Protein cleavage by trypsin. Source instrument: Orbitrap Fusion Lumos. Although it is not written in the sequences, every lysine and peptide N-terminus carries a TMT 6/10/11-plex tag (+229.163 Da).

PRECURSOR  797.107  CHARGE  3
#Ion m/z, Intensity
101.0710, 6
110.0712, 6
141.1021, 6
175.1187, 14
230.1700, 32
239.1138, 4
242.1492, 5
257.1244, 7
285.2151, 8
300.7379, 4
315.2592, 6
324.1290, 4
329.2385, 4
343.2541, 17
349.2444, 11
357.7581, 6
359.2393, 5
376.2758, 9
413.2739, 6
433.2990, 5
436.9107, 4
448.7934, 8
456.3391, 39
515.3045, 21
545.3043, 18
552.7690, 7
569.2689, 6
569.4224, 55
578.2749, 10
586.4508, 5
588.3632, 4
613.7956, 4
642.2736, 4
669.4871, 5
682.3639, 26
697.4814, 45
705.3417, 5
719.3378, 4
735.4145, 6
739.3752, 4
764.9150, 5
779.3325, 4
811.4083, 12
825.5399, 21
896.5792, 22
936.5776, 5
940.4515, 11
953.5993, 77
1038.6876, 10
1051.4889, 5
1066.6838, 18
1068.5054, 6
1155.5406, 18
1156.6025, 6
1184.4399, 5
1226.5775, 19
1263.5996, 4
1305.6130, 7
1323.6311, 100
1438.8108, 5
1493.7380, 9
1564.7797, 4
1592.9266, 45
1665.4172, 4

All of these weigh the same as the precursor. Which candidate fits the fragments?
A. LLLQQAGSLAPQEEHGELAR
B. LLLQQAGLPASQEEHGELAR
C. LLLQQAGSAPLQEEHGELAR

It is B, LLLQQAGLPASQEEHGELAR. Matched b and y ions per candidate: 16 for A, 22 for B and 16 for C.

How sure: 99%
Peak annotations:
101.0710 immonium Q
110.0712 immonium H
175.1187 y1
230.1700 intact tag
242.1492 int LQ
257.1244 int QQ
315.2592 a1
324.1290 int EHG
343.2541 b1
359.2393 y3
456.3391 b2
545.3043 y5
569.2689 y10-18^2
569.4224 b3
578.2749 y10^2
613.7956 y11^2
642.2736 int PASQEE
669.4871 a4
682.3639 y6
697.4814 b4
811.4083 y7
825.5399 b5
896.5792 b6
936.5776 b7-17
940.4515 y8
953.5993 b7
1038.6876 a8
1051.4889 y9-17
1066.6838 b8
1068.5054 y9
1155.5406 y10
1226.5775 y11
1305.6130 y12-18
1323.6311 y12
1493.7380 y14
1564.7797 y15